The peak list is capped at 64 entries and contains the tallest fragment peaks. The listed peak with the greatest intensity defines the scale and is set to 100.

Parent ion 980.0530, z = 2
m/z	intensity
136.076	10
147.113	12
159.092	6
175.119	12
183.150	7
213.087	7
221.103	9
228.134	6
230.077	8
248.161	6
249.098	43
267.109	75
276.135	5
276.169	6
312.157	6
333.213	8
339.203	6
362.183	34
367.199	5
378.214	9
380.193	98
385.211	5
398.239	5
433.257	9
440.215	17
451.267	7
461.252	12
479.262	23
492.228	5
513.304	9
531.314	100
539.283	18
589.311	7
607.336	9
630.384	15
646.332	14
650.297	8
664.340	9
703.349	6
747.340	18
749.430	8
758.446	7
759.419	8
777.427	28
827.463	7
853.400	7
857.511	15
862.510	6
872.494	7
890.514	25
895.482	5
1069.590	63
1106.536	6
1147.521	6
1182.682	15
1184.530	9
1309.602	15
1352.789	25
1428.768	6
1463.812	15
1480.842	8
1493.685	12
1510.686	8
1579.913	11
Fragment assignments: y1 (147.113), int PD (213.087), int VQ (228.134), b2-H2O (249.098), b2 (267.109), int PDV (312.157), y3 (333.213), b3-H2O (362.183), b3 (380.193), int VPTS (385.211), int LVQG (398.239), int PDVQ (440.215), a4 (451.267), b4-H2O (461.252), b4 (479.262), y5-H2O (513.304), y5 (531.314), int PDVQV (539.283), b5-H2O (589.311), y6 (630.384), b6-H2O (646.332), b6 (664.340), a7 (749.430), y7 (758.446), b7-H2O (759.419), b7 (777.427), y8 (857.511), b8-H2O (872.494), b8 (890.514), y10 (1069.590), y11 (1182.682), y13 (1352.789), b13 (1428.768), y14-NH3 (1463.812), y14 (1480.842), y15 (1579.913)
Interpretation: EHLVQGLLPDVQVPTSVK (firm, 99%)
Modified residues: none | Elemental formula: C88H147N23O27 | Explained intensity: 77% | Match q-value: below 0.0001 | Taxon: Mus musculus | Precursor neutral mass: 1958.091 Da | Residues whose order the peaks leave open: E1-H2, P9-D10, P14-T15, S16-V17

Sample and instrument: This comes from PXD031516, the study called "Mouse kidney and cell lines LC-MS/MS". The sample originates from Mus musculus. Recorded for this sample: genotype: wild type. The enzyme used for digestion was trypsin. The technique used to fragment the peptides was HCD.